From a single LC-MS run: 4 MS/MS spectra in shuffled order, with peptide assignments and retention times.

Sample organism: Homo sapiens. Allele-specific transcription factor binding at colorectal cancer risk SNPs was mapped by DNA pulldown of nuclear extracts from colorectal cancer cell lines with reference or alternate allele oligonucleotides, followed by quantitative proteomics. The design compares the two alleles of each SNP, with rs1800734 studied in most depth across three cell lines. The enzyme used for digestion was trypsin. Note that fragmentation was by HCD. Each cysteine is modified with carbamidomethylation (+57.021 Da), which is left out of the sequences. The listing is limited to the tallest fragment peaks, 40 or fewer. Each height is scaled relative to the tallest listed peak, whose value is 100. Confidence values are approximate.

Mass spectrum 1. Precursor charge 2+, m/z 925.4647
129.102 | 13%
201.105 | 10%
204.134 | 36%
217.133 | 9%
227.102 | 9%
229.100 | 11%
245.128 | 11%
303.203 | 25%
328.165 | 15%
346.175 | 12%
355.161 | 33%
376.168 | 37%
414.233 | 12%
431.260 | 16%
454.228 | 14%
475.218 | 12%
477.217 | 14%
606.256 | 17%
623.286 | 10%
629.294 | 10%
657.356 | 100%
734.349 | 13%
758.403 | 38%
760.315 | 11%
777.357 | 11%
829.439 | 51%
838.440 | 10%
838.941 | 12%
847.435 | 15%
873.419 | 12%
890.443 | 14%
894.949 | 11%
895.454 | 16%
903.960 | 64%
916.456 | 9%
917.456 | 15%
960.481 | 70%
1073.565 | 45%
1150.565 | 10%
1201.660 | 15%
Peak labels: {"204.134": "y_2", "303.203": "y_3", "431.260": "y_4", "657.356": "y_6", "758.403": "y_7", "829.439": "y_8", "960.481": "y_9", "1073.565": "y_10", "1201.660": "y_11", "838.440": "y_15²⁺", "777.357": "b_6", "890.443": "b_7", "129.102": "y_1-H2O", "414.233": "y_4-NH3", "873.419": "b_7-NH3", "916.456": "prec-H2O²⁺", "217.133": "PF-CO internal", "227.102": "PE internal", "245.128": "PF internal", "328.165": "PFT-H2O internal", "346.175": "PFT internal", "355.161": "PEQ internal", "454.228": "PEQV internal", "475.218": "PFTE internal", "838.941": "y_15²⁺ 13C"}
First choice: [Carbamyl]-MPFTEKIMATPEQVGK
Est. probability: 98%
Recorded at 220.5 min

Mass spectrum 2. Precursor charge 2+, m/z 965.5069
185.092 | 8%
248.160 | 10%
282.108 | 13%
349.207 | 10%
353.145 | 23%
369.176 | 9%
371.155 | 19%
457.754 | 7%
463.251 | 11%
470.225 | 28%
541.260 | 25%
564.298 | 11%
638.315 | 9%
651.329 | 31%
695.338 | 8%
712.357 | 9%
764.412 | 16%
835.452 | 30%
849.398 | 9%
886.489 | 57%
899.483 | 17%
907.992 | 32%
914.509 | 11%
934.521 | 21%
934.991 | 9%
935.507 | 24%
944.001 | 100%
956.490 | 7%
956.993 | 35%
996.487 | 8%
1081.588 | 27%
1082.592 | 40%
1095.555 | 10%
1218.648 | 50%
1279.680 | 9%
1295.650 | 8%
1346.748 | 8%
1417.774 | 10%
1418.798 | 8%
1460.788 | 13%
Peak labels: {"248.160": "y_2", "349.207": "y_3", "463.251": "y_4", "564.298": "y_5", "651.329": "y_6", "764.412": "y_7", "835.452": "y_8", "934.521": "y_9", "1081.588": "y_10", "1218.648": "y_11", "1460.788": "y_13", "907.992": "y_17²⁺", "371.155": "b_4", "470.225": "b_5", "541.260": "b_6", "712.357": "b_7", "996.487": "b_9", "1095.555": "b_10", "1279.680": "b_12", "899.483": "y_17-NH3²⁺", "282.108": "b_3-H2O", "353.145": "b_4-H2O", "695.338": "b_7-NH3", "185.092": "a_2", "956.490": "prec-H2O²⁺", "956.993": "prec-NH3²⁺"}
First choice: DPSAVAK[Carbamyl]HFVALSTNTTK
Est. probability: 99%
Recorded at 201.1 min

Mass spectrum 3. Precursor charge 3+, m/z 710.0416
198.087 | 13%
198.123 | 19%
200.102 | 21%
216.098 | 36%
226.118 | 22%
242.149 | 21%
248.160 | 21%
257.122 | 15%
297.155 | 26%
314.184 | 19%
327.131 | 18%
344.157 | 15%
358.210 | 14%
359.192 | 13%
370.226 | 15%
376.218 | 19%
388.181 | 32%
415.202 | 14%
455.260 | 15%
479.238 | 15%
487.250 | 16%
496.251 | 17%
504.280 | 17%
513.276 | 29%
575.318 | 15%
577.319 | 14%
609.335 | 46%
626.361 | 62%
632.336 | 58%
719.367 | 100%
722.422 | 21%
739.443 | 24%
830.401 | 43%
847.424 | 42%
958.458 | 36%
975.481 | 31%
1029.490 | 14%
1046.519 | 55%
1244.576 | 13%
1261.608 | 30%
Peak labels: {"248.160": "y_2", "376.218": "y_3", "504.280": "y_4", "575.318": "y_5", "632.336": "y_6", "719.367": "y_7", "847.424": "y_8", "975.481": "y_9", "1046.519": "y_10", "1261.608": "y_12", "314.184": "b_3", "513.276": "b_5", "626.361": "b_6", "739.443": "b_7", "370.226": "b_7²⁺", "577.319": "b_11²⁺", "358.210": "y_3-H2O", "359.192": "y_3-NH3", "487.250": "y_4-NH3", "830.401": "y_8-NH3", "958.458": "y_9-NH3", "479.238": "y_9-H2O²⁺", "1029.490": "y_10-NH3", "1244.576": "y_12-NH3", "226.118": "b_2-NH3", "297.155": "b_3-NH3", "496.251": "b_5-NH3", "609.335": "b_6-NH3", "722.422": "b_7-NH3", "198.087": "QS-H2O internal", "200.102": "AQ internal", "216.098": "QS internal", "242.149": "QL internal", "257.122": "QQ internal", "344.157": "QSQ internal"}
First choice: [Carbamyl]-KAAAQLLQSQAQQSGAQQTK
Est. probability: 99%
Recorded at 92.3 min

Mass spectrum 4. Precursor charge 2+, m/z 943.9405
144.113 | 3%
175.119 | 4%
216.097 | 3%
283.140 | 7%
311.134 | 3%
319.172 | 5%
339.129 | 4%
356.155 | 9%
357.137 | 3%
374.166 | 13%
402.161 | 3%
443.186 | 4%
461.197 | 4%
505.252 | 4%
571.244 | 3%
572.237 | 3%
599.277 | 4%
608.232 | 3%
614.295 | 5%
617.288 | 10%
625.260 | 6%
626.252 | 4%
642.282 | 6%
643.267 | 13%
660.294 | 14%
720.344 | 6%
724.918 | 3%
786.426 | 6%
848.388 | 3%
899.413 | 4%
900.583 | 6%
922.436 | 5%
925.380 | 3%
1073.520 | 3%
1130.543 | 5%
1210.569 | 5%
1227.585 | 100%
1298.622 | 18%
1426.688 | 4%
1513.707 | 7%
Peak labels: {"175.119": "y_1", "319.172": "y_3", "505.252": "y_4", "720.344": "y_6", "848.388": "y_8", "1073.520": "y_10", "1130.543": "y_11", "1227.585": "y_12", "614.295": "y_12²⁺", "1298.622": "y_13", "1426.688": "y_14", "1513.707": "y_15", "374.166": "b_3", "461.197": "b_4", "660.294": "b_6", "1210.569": "y_12-NH3", "356.155": "b_3-H2O", "357.137": "b_3-NH3", "443.186": "b_4-H2O", "571.244": "b_5-H2O", "572.237": "b_5-NH3", "642.282": "b_6-H2O", "643.267": "b_6-NH3", "216.097": "SQ internal", "283.140": "PGQ internal"}
First choice: [Carbamyl]-DSKSQAPGQPGASQWGSR
Est. probability: 99%
Recorded at 75.1 min